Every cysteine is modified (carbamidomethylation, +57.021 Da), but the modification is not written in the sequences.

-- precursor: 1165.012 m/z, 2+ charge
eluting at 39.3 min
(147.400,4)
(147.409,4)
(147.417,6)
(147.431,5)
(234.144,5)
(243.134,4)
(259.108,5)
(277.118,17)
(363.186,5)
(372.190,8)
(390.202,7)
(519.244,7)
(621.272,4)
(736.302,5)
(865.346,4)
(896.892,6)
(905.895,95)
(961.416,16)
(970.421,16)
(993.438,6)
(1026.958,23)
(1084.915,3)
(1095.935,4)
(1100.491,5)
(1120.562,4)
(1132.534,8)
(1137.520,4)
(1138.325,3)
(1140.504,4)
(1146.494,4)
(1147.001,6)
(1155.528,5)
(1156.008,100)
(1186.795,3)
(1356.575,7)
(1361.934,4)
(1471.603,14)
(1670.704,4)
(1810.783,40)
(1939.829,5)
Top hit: EFIEPEIDESFKEDEEESK
Confidence: firm, 99%
Elemental formula: C101H149N21O42; Theoretical neutral mass: 2328.0169 Da; Share of listed intensity explained: 85%; Bond coverage: 13 of 18; Precursor neutral mass: 2328.009 Da
Assigned peaks:
234.144 y2
363.186 y3
621.272 y5
736.302 y6
865.346 y7
993.438 y8
1140.504 y9
1356.575 y11
1471.603 y12
1810.783 y15
905.895 y15++
1939.829 y16
970.421 y16++
1026.958 y17++
1100.491 y18++
277.118 b2
390.202 b3
519.244 b4
896.892 y15-H2O++
961.416 y16-H2O++
259.108 b2-H2O
372.190 b3-H2O
1156.008 precursor-H2O++
243.134 internal-IE

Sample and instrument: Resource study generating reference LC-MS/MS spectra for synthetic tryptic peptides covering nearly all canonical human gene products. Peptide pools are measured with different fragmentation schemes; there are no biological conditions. Recorded for this sample: run type: standard. Peptide fragmentation: HCD. Source: synthetic peptides.